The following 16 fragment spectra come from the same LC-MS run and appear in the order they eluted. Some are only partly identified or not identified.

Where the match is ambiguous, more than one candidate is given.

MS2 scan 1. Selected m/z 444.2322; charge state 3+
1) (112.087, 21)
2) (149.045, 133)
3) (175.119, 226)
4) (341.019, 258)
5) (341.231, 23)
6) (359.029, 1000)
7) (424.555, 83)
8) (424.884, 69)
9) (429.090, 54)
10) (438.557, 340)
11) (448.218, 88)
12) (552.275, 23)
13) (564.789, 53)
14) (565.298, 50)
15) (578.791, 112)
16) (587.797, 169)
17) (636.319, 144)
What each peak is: y1 +R at 175.12, y4 +GSE at 448.22, y9 2+ at 552.28, y10 2+ +A at 587.80, b3 +RAI at 341.23, b10 2+ at 578.79, parent-NH3 3+ at 438.56, imm. R-NH3 at 112.09
Rank 1: RAIQREEGSER
Confidence in the match: confident
Other candidates: -
Modified residues: none; Formula: C52H91N21O20; Theoretical neutral mass: 1329.6749 Da; Intensity explained: 35%; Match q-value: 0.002; Neutral mass: 1329.675 Da; Residues whose order the peaks leave open: Q4-E7, G8-E10

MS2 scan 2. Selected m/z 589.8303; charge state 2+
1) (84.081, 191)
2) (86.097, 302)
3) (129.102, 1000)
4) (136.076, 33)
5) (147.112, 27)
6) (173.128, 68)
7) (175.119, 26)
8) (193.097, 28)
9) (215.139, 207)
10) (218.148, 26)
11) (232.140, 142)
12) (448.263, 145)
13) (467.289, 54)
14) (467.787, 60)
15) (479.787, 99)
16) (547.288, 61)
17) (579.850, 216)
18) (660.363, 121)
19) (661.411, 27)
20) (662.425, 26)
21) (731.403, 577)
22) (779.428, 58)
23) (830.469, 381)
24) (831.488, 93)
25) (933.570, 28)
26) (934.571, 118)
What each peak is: y1 +R at 175.12, y2 +G at 232.14, y5 +VTD at 547.29, y6 +L at 660.36, y7 +A at 731.40, y8 +V at 830.47, y9 2+ +K at 479.79, a2 at 193.10, imm. K-NH3 at 84.08, imm. L/I at 86.10, imm. Y at 136.08
Rank 1: GYKVALVTDGR
Confidence in the match: confident
Other candidates: -
Modified residues: none; Formula: C52H87N15O16; Theoretical neutral mass: 1177.6455 Da; Intensity explained: 48%; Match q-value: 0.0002; Neutral mass: 1177.646 Da; Residues whose order the peaks leave open: G1-Y2, V7-D9

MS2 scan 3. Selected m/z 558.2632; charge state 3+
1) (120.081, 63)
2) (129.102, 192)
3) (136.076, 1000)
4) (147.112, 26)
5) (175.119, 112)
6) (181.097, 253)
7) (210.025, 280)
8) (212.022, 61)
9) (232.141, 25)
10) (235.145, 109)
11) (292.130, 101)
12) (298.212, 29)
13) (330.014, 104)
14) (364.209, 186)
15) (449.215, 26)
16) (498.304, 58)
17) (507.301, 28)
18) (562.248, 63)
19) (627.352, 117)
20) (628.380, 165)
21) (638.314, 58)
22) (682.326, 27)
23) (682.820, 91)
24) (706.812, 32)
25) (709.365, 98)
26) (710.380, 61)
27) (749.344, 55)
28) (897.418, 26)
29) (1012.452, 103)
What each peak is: y1 +R at 175.12, y2 +G at 232.14, y4 +FK at 507.30, y6 +SD at 709.37, y8 +GM at 897.42, y8 2+ at 449.22, y9 +D at 1012.45, b2 +YQ at 292.13, y10-NH3 2+ at 562.25, y12-H2O 2+ at 682.33, y12-NH3 2+ at 682.82, imm. F at 120.08, imm. Y at 136.08
Rank 1: YQQLQDGMSDFKGR
Confidence in the match: confident
Other candidates: -
Modified residues: none; Formula: C71H109N21O24S; Theoretical neutral mass: 1671.7675 Da; Intensity explained: 50%; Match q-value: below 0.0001; Neutral mass: 1671.768 Da; Residues whose order the peaks leave open: Y1-Q2, Q3-Q5, G7-M8, S9-D10, F11-K12

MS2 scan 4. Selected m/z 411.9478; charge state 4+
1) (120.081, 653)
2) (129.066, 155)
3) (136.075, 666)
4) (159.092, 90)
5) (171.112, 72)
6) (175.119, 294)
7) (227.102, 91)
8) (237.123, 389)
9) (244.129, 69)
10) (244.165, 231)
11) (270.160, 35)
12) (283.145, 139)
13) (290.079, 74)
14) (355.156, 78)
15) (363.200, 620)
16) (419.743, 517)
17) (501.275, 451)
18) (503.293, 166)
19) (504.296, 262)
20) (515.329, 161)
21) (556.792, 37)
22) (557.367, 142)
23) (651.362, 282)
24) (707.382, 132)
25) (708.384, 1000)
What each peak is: y1 +R at 175.12, y4 2+ +AHR at 270.16, y5 2+ +W at 363.20, y6 2+ +L at 419.74, y7 2+ +Y at 501.28, b2 +EC(+57.02) at 290.08, y8-NH3 2+ at 556.79, PE internal at 227.10, imm. Y at 136.08, imm. W at 159.09
Rank 1: EC(+57.02)PEQYLWAHRR
Confidence in the match: confident
Other candidates: -
Modified residues: carbamidomethylation on C2; Formula: C72H105N23O20S; Theoretical neutral mass: 1643.7627 Da; Intensity explained: 42%; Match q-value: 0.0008; Neutral mass: 1643.762 Da; Residues whose order the peaks leave open: E1-C2, P3-Q5, A9-R11

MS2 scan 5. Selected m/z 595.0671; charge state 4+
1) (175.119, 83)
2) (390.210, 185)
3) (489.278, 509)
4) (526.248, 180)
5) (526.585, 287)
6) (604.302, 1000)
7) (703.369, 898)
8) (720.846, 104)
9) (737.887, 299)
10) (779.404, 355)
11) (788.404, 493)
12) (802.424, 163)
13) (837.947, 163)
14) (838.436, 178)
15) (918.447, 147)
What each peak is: y1 +R at 175.12, y3 +QS at 390.21, y4 +V at 489.28, y5 +D at 604.30, y6 +V at 703.37, b14 2+ at 737.89, b15 2+ +T at 788.40, b16 2+ +V at 837.95, b15-H2O 2+ at 779.40
Rank 1: STGAYKLTLRPGNDTVVDVQSR
Confidence in the match: probable
Other candidates: -
Modified residues: none; Formula: C101H169N31O35; Theoretical neutral mass: 2376.2397 Da; Intensity explained: 79%; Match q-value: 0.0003; Neutral mass: 2376.239 Da; Residues whose order the peaks leave open: S1-D14, Q20-S21

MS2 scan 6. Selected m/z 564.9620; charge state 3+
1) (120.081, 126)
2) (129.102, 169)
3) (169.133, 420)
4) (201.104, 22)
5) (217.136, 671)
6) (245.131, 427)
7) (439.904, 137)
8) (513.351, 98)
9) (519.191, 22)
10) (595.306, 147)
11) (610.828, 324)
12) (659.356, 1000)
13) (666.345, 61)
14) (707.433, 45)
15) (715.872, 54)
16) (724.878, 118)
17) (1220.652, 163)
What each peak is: y4 at 513.35, y6 +GH at 707.43, y10 at 1220.65, y10 2+ at 610.83, y11 2+ +P at 659.36, y11 3+ at 439.90, y12 2+ +M at 724.88, b2 +IM at 245.13, y1-H2O at 129.10, y12-H2O 2+ at 715.87, a2 at 217.14
Rank 1: IMMPPTWEGHPLRK
Confidence in the match: probable
Other candidates: -
Modified residues: none; Formula: C77H121N21O18S2; Theoretical neutral mass: 1691.8640 Da; Intensity explained: 80%; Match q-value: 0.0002; Neutral mass: 1691.864 Da; Residues whose order the peaks leave open: I1-M2, P5-E8, G9-H10, P11-K14

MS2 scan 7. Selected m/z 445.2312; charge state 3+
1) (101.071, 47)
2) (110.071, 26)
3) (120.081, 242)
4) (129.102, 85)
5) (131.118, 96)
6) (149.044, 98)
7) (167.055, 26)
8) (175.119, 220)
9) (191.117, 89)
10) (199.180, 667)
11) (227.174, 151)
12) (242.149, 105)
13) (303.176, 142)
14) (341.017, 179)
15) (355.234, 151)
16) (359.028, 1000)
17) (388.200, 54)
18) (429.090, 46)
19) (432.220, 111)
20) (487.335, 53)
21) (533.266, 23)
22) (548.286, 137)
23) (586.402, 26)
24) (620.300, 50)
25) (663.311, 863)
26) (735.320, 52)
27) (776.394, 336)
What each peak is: y1 +R at 175.12, y2 +Q at 303.18, y3 +E at 432.22, y4 +T at 533.27, y5 +S at 620.30, y6 +D at 735.32, b2 +IL at 227.17, b3 +Q at 355.23, a2 at 199.18, imm. Q at 101.07
Rank 1: ILQMLDSTEQR
Confidence in the match: confident
Other candidates: -
Modified residues: none; Formula: C55H96N16O20S; Theoretical neutral mass: 1332.6708 Da; Intensity explained: 32%; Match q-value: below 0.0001; Neutral mass: 1332.672 Da; Residues whose order the peaks leave open: M4-L5

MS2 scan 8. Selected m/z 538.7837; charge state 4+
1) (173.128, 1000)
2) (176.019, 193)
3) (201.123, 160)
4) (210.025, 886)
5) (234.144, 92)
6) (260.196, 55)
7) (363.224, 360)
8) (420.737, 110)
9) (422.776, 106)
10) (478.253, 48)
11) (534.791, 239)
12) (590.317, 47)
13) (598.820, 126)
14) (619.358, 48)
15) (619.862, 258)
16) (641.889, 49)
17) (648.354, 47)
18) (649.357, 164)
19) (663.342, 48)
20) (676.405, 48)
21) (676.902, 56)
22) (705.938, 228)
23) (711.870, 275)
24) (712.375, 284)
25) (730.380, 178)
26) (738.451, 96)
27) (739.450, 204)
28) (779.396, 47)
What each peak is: y6 2+ at 363.22, y7 2+ +D at 420.74, y8 2+ +D at 478.25, y9 2+ +L at 534.79, y10 2+ +Q at 598.82, y11 2+ +E at 663.34, y12 2+ +P at 711.87, b6 at 730.38, b6-H2O at 712.38, b10-H2O 2+ at 590.32, a2 at 201.12
Rank 1: LDRFPTPEQLDDLPSRPR
Confidence in the match: probable
Other candidates: -
Modified residues: none; Formula: C94H150N28O30; Theoretical neutral mass: 2151.1073 Da; Intensity explained: 34%; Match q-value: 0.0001; Neutral mass: 2151.106 Da; Residues whose order the peaks leave open: L1-T6, L13-R18

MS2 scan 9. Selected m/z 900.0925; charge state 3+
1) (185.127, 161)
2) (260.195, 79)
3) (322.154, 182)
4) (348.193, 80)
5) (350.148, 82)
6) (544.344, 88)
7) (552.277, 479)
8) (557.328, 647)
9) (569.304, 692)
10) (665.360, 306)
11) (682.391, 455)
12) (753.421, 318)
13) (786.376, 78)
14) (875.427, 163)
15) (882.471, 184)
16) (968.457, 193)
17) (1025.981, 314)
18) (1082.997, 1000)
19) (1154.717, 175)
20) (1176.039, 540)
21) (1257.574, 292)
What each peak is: y2 +LK at 260.20, y5 +PAE at 557.33, y15 2+ at 875.43, y17 2+ +AD at 968.46, y18 2+ +D at 1025.98, y19 2+ +N at 1083.00, y20 2+ +W at 1176.04, y21 2+ +Y at 1257.57, b2 +AI at 185.13, b3 +Y at 348.19, YW-CO internal at 322.15, YW internal at 350.15
Rank 1: AIYWNDADQGTSYREEEIPAELK
Confidence in the match: probable
Other candidates: -
Modified residues: none; Formula: C119H176N30O42; Theoretical neutral mass: 2697.2558 Da; Intensity explained: 57%; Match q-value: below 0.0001; Neutral mass: 2697.256 Da; Residues whose order the peaks leave open: A1-I2, A7-D8, Q9-I18, P19-E21, L22-K23

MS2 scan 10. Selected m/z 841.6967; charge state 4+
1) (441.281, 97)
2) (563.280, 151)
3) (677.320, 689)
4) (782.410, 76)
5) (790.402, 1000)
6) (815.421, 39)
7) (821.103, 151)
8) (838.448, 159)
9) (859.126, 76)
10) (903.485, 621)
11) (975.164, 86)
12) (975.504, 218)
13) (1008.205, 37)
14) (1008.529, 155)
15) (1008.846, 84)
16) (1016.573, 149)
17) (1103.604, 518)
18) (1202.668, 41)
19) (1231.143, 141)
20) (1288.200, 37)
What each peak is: y5 at 563.28, y6 +N at 677.32, y7 +I at 790.40, y8 +I at 903.49, y9 +L at 1016.57, y10 +S at 1103.60, y11 +V at 1202.67, y26 3+ at 975.16, y27 3+ +V at 1008.21, b4 at 441.28, b15 2+ at 838.45, b22 2+ at 1231.14, b22 3+ at 821.10, b18-NH3 2+ at 1008.53, y26 3+ isotope at 975.50
Rank 1: VNKVTEGRPHVVDMIKNDEVSLIINTTEGR
Confidence in the match: probable
Other candidates: -
Modified residues: none; Formula: C143H243N43O48S; Theoretical neutral mass: 3362.7616 Da; Intensity explained: 93%; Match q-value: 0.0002; Neutral mass: 3362.758 Da; Residues whose order the peaks leave open: V1-K3, T5-I15, K16-E19, T26-R30

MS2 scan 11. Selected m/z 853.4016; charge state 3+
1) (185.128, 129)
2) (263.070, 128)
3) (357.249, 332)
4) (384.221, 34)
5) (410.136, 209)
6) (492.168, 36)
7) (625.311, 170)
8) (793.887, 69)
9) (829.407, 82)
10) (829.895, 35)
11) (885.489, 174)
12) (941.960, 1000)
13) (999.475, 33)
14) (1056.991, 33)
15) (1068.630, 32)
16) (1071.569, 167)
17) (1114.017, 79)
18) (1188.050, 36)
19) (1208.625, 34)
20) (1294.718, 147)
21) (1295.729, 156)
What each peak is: y8 at 885.49, y9 +W at 1071.57, y10 +H at 1208.63, y13 2+ +FC(+57.02)A at 793.89, y14 2+ +A at 829.41, y16 2+ +PQ at 941.96, y17 2+ +D at 999.48, y19 2+ +DN at 1114.02, b2 +LA at 185.13
Rank 1: LAFDNDPQAFC(+57.02)AHWAQAQAQLR
Confidence in the match: probable
Other candidates: -
Modified residues: carbamidomethylation on C11; Formula: C113H164N34O33S; Theoretical neutral mass: 2557.1921 Da; Intensity explained: 57%; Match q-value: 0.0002; Neutral mass: 2557.183 Da; Residues whose order the peaks leave open: L1-A2, D4-N5, P7-Q8, F10-A12, A15-R22

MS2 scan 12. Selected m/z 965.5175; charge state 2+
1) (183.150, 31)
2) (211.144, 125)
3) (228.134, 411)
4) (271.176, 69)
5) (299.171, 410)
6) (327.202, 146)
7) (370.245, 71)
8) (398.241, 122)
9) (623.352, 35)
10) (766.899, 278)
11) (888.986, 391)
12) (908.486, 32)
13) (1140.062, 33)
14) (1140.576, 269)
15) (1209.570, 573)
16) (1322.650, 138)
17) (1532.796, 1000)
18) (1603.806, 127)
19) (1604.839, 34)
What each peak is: y5 at 623.35, y8 +AVD at 908.49, y11 +GED at 1209.57, y12 +I at 1322.65, y14 +PL at 1532.80, y14 2+ at 766.90, y15 +A at 1603.81, b3 +GAV at 228.13, b4 +V at 327.20, b5 +A at 398.24, y2-NH3 at 271.18, a5 at 370.25, PL-CO internal at 183.15, PL internal at 211.14
Rank 1: GAVVAPLIGEDAVDTYALR
Confidence in the match: probable
Other candidates: -
Modified residues: none; Formula: C86H140N22O28; Theoretical neutral mass: 1929.0207 Da; Intensity explained: 74%; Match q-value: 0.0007; Neutral mass: 1929.020 Da; Residues whose order the peaks leave open: G1-V3, P6-L7, G9-D11, A12-D14, T15-R19

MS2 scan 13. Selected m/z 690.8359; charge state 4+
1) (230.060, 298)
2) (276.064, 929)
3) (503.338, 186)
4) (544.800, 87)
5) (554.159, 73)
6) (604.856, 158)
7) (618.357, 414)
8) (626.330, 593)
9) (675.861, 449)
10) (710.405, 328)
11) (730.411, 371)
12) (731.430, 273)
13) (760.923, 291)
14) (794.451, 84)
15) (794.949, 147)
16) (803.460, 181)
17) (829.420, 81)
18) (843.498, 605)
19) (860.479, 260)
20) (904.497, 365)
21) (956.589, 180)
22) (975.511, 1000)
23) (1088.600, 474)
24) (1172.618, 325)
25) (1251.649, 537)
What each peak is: y4 at 503.34, y5 +D at 618.36, y6 +I at 731.43, y7 +E at 860.48, y8 +D at 975.51, y9 +I at 1088.60, y9 2+ at 544.80, y10 +Y at 1251.65, y10 2+ at 626.33, y11 2+ +V at 675.86, y13 2+ +GI at 760.92, b2 +C(+57.02)D at 276.06, b4 +YD at 554.16
Rank 1: C(+57.02)DYDVEKAQMGIVYIDEIDKISR
Confidence in the match: confident
Other candidates: -
Modified residues: carbamidomethylation on C1; Formula: C119H190N30O41S2; Theoretical neutral mass: 2759.3146 Da; Intensity explained: 64%; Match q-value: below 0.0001; Neutral mass: 2759.314 Da; Residues whose order the peaks leave open: C1-D2, Y3-D4, V5-M10, G11-I12, K20-R23

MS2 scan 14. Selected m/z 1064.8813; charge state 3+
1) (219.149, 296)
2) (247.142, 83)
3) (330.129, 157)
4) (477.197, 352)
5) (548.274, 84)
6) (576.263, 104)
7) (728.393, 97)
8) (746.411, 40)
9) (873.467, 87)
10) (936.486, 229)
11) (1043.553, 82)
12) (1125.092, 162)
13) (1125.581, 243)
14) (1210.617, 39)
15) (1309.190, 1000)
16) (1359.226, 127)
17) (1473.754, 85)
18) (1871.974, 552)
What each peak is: y17 at 1871.97, y17 2+ at 936.49, y19 2+ +TI at 1043.55, y20 2+ +Y at 1125.09, y24 2+ at 1309.19, y27 2+ +DDV at 1473.75, b2 +FV at 247.14, b4 +DD at 477.20, b5 +V at 576.26, a2 at 219.15, a5 at 548.27, VDD internal at 330.13
Rank 1: FVDDVPTGIYTIPEISSIGKNEQELTQAK
Confidence in the match: possible
Other candidates: -
Neutral mass: 3191.622 Da

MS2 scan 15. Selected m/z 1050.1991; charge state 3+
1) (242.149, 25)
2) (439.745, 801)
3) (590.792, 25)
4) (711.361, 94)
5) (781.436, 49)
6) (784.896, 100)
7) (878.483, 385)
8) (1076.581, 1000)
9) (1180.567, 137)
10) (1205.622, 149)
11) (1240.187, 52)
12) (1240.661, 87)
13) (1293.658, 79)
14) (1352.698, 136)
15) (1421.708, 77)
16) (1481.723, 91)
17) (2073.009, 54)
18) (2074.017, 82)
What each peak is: y7 at 781.44, y8 +P at 878.48, y8 2+ at 439.75, y10 +PT at 1076.58, y11 +E at 1205.62, y12 +F at 1352.70, y13 +E at 1481.72, b2 +IQ at 242.15, b11 at 1180.57, b11 2+ at 590.79, b12 +L at 1293.66, b13 +Q at 1421.71, b13 2+ at 711.36, b14 2+ +F at 784.90, b18 at 2073.01, b18 isotope at 2074.02
Rank 1: IQFSQHGGPEVLQFVEFEPTPPGPQQVR
Confidence in the match: probable
Other candidates: -
Modified residues: none; Formula: C144H214N38O42; Theoretical neutral mass: 3147.5778 Da; Intensity explained: 96%; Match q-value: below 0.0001; Neutral mass: 3147.575 Da; Residues whose order the peaks leave open: I1-Q2, F3-V11, P19-T20, P22-R28

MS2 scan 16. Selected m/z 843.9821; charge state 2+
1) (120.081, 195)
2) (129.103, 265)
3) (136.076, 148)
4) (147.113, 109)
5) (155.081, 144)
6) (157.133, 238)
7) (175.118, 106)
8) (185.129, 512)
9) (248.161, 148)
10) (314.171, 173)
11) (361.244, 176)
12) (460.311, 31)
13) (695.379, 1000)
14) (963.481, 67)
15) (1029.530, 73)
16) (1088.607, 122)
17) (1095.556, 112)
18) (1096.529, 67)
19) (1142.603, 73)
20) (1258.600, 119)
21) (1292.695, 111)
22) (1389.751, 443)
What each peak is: y1 +K at 147.11, y2 +T at 248.16, y3 +L at 361.24, y4 +V at 460.31, y9 at 1088.61, y11 +GF at 1292.70, y12 +P at 1389.75, y12 2+ at 695.38, b2 +LA at 185.13, y1-H2O at 129.10, a2 at 157.13, PG internal at 155.08, imm. F at 120.08
Rank 1: LAIPGFTNNWLVLTK
Confidence in the match: possible
Other candidates: LALPGFTNNWLVLTK - possible
I/L variants: identical fragment masses.
Neutral mass: 1685.950 Da

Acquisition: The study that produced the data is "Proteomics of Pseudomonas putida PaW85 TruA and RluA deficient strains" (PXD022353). Sampled organism(s): Pseudomonas putida KT2440. Conditions of this sample: strain: PaW85 (KT2440 isogenic); material: whole cells; genotype: wild type; medium: M9 glucose + casamino acids; time: mid-log phase. Protease for the digest: trypsin. The measurements were made on LTQ Orbitrap XL.